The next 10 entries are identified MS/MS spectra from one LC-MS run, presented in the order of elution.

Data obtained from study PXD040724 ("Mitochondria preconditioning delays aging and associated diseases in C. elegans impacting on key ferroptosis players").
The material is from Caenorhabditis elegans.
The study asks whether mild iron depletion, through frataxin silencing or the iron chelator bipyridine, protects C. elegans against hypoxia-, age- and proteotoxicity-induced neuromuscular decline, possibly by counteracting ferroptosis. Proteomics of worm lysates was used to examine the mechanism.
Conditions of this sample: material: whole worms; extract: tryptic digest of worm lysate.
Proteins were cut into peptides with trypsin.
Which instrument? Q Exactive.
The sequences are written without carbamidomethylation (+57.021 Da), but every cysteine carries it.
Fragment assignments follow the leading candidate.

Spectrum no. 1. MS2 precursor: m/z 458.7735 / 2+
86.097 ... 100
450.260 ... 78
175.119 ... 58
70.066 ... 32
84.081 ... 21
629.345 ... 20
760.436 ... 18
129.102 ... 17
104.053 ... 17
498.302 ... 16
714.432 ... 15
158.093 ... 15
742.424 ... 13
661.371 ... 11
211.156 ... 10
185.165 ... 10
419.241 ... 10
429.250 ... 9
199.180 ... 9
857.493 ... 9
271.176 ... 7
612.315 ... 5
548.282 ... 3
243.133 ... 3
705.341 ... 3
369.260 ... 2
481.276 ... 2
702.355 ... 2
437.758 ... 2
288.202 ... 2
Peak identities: {"86.097": "imm(L/I)", "104.053": "imm(M)", "158.093": "y_1-NH3", "175.119": "y_1", "243.133": "int(LE)", "271.176": "y_2-NH3", "288.202": "y_2", "369.260": "b_3", "419.241": "y_3", "450.260": "parent-NH3(2+)", "481.276": "b_4-NH3", "498.302": "b_4", "548.282": "y_4", "612.315": "b_5-NH3", "629.345": "b_5", "661.371": "y_5", "714.432": "a_6", "742.424": "b_6", "760.436": "y_6"}
Rank 1: RVLEMLR [0.99]
Modified residues: none
Backbone bonds with an ion: 6 of 6

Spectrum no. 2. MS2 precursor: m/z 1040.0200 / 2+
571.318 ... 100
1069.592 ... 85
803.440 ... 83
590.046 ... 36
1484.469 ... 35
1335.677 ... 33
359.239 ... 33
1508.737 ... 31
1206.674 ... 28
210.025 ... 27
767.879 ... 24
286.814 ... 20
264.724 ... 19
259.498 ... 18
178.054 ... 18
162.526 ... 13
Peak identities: {"359.239": "y_3", "571.318": "y_5", "1069.592": "y_11", "1206.674": "y_12", "1335.677": "y_13", "1508.737": "b_15"}
Rank 1: GLNECGIEHSAVAGIPDLAR [0.90]
Modified residues: only the fixed ones
Backbone bonds with an ion: 5 of 19

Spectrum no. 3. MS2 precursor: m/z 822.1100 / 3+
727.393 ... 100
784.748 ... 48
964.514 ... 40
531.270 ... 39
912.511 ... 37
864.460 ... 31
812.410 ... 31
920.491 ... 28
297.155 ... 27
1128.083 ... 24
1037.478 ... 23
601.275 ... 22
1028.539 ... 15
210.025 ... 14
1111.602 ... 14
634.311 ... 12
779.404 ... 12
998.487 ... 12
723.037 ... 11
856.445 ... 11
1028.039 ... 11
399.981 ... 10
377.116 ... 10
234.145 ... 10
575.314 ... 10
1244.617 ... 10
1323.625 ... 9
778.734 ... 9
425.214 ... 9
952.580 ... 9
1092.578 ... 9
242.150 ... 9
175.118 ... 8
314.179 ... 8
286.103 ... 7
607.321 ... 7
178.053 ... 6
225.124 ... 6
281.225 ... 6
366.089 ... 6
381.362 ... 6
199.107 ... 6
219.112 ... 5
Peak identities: {"175.118": "y_1", "297.155": "int(PAQ)", "314.179": "int(QGK)", "425.214": "int(PAQQ)", "531.270": "y_4", "607.321": "b_6-H2O", "727.393": "y_6", "912.511": "y_8", "920.491": "y_16(2+)", "1028.039": "y_18(2+)", "1028.539": "y_18(2+) iso1", "1111.602": "y_10"}
Rank 1: LPAQQSLTLQCLAQGKPVPQMR [0.90]
Modified residues: only the fixed ones
Backbone bonds with an ion: 7 of 21

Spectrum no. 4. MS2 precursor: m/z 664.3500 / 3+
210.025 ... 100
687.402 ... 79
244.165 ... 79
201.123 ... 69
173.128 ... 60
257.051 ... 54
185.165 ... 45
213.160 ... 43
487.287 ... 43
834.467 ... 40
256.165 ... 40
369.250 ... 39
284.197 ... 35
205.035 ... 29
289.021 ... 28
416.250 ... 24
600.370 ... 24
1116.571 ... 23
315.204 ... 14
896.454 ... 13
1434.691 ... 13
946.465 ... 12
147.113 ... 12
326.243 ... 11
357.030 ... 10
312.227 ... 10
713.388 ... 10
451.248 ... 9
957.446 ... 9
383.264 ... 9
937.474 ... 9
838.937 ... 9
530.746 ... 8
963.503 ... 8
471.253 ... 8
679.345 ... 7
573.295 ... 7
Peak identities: {"147.113": "y_1", "173.128": "a_2", "201.123": "b_2", "244.165": "y_2", "315.204": "y_3", "416.250": "y_4", "471.253": "int(DLKN)", "487.287": "y_5", "600.370": "y_6", "687.402": "y_7", "834.467": "y_8", "896.454": "b_8-H2O", "937.474": "y_17-H2O(2+)", "963.503": "y_9", "1116.571": "y_11-H2O", "1434.691": "y_13"}
Rank 1: VTDLKNWGNEFSIATAPK [0.99]
Modified residues: none
Backbone bonds with an ion: 11 of 17

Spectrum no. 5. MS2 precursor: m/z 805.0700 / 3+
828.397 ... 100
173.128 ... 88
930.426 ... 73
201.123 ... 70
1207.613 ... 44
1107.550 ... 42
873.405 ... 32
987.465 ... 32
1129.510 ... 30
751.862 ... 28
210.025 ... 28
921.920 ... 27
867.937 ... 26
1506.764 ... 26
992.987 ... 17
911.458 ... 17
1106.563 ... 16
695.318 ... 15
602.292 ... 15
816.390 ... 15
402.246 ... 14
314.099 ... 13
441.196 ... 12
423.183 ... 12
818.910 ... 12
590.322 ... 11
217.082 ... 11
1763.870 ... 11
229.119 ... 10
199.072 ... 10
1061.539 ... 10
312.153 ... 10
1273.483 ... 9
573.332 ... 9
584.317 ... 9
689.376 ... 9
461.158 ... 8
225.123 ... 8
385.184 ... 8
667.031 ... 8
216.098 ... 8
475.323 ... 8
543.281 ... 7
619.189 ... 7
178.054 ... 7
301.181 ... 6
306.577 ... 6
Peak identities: {"173.128": "a_2", "201.123": "b_2", "475.323": "y_4", "867.937": "y_16(2+)", "911.458": "y_17(2+)", "992.987": "y_18(2+)", "1106.563": "y_10", "1207.613": "y_11", "1506.764": "y_14"}
Rank 1: SILDYSVEADITSQEATDKTVK [0.90]
Modified residues: none
Backbone bonds with an ion: 8 of 21

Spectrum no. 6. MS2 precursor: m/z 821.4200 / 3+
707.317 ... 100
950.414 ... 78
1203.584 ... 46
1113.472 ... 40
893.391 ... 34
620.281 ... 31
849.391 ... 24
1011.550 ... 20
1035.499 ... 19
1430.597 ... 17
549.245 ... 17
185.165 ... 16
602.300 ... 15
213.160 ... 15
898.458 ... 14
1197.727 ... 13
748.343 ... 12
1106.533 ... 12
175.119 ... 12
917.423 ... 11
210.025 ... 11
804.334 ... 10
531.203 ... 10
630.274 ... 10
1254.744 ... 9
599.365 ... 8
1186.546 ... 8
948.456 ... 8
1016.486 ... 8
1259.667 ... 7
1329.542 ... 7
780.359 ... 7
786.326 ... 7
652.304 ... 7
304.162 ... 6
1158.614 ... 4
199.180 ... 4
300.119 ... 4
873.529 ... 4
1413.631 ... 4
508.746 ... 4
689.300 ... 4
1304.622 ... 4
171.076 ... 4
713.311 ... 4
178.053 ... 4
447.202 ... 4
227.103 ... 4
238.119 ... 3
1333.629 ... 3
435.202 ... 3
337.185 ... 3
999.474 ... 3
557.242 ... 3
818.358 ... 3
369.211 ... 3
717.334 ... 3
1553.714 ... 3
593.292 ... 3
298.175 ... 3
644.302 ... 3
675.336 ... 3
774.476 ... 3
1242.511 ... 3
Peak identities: {"175.119": "y_1", "593.292": "y_11-H2O(2+)", "602.300": "y_11(2+)", "644.302": "y_12-NH3(2+)", "748.343": "y_6", "849.391": "y_7", "898.458": "b_10", "948.456": "y_8", "1011.550": "b_11", "1035.499": "y_9", "1106.533": "y_10", "1158.614": "b_12", "1186.546": "y_11-NH3", "1203.584": "y_11", "1259.667": "b_13", "1304.622": "y_12"}
Rank 1: GADVAKEIGGIFTPASVTSEEEVR [0.90]
Modified residues: none
Backbone bonds with an ion: 10 of 23

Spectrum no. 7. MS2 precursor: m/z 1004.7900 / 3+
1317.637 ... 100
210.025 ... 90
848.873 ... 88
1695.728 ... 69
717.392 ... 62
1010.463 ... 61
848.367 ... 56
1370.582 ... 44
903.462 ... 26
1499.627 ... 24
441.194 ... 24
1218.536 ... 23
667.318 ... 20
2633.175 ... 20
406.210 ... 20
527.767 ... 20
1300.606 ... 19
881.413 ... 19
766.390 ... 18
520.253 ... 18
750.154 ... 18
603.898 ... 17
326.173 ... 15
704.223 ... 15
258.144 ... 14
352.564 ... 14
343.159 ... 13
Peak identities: {"258.144": "a_3", "343.159": "int(GVEG)", "406.210": "y_3", "441.194": "int(PVED)", "520.253": "y_4", "667.318": "y_5", "766.390": "y_6", "848.367": "y_14(2+)", "848.873": "y_14(2+) iso1", "881.413": "y_7", "1010.463": "y_8", "1300.606": "b_13-NH3", "1317.637": "b_13", "1370.582": "y_11", "1499.627": "y_12", "1695.728": "y_14"}
Rank 1: EGVEGEGPKATYVPVEDNMEDVFNMQK [0.90]
Modified residues: none
Backbone bonds with an ion: 9 of 26

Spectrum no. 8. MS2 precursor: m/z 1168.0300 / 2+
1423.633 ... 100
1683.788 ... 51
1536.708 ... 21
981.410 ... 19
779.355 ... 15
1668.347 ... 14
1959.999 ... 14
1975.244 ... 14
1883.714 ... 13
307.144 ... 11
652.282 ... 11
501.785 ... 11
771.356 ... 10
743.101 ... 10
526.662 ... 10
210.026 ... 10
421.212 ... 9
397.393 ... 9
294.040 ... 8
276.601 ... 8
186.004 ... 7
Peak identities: {"307.144": "y_2", "421.212": "int(YSGI)", "652.282": "b_6", "779.355": "y_7", "981.410": "y_9", "1423.633": "y_14", "1536.708": "y_15", "1683.788": "y_16"}
Rank 1: ACYSGIFIGGSQISDGGWTACK [0.90]
Modified residues: only the fixed ones
Backbone bonds with an ion: 6 of 21

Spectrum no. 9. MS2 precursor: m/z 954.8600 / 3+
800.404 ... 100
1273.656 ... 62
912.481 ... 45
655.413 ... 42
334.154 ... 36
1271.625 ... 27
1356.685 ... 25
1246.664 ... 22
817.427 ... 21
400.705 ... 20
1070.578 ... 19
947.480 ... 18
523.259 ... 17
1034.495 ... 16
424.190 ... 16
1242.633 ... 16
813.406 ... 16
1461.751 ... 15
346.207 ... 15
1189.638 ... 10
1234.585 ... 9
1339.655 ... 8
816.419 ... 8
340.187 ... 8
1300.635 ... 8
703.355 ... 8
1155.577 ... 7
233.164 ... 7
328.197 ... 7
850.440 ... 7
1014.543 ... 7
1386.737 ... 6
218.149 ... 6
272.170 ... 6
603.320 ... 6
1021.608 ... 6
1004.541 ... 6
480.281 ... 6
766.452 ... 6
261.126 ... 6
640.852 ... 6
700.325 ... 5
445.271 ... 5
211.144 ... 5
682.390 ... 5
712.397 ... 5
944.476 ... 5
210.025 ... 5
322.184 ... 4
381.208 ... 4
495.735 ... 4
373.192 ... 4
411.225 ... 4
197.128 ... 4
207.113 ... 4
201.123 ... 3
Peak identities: {"201.123": "y_2-NH3", "218.149": "y_2", "328.197": "y_3-H2O", "346.207": "y_3", "411.225": "b_4-NH3", "445.271": "y_4", "640.852": "b_12(2+)", "655.413": "y_6", "682.390": "int(PVLMQL)", "712.397": "b_7", "766.452": "y_7-NH3", "912.481": "y_17-H2O(2+)", "1021.608": "b_10", "1070.578": "y_10", "1242.633": "y_12", "1273.656": "y_24-H2O(2+)", "1339.655": "y_13-NH3", "1356.685": "y_13"}
Rank 1: GKIELGNPVLMQLLNGDGTEQPLVQAK [0.90]
Modified residues: none
Backbone bonds with an ion: 10 of 26

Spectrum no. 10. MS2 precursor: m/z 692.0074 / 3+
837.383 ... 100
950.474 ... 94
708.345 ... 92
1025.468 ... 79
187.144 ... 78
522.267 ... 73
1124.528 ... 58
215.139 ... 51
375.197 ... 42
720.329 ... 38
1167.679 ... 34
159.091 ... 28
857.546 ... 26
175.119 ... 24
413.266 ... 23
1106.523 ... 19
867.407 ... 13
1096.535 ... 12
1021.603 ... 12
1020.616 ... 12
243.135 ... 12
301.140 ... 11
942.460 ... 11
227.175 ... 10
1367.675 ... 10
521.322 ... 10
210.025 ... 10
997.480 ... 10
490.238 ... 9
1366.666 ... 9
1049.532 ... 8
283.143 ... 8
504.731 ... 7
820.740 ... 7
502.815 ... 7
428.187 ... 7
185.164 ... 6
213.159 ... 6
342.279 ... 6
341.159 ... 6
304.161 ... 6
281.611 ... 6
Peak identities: {"159.091": "imm(W)", "175.119": "y_1", "185.164": "int(VL-CO)", "213.159": "int(VL)", "215.139": "int(LE-CO)", "243.135": "int(LE)", "304.161": "y_2", "375.197": "y_3", "504.731": "b_9-NH3(2+)", "522.267": "y_4", "708.345": "y_5", "720.329": "b_6", "837.383": "y_6", "867.407": "b_7", "950.474": "y_7", "1025.468": "b_9", "1049.532": "y_8", "1096.535": "a_10", "1106.523": "b_10-H2O", "1124.528": "b_10", "1366.666": "b_12", "1367.675": "b_12 iso1"}
Rank 1: IDRGYDFTGVLEWFAER [0.99]
Modified residues: none
Backbone bonds with an ion: 10 of 16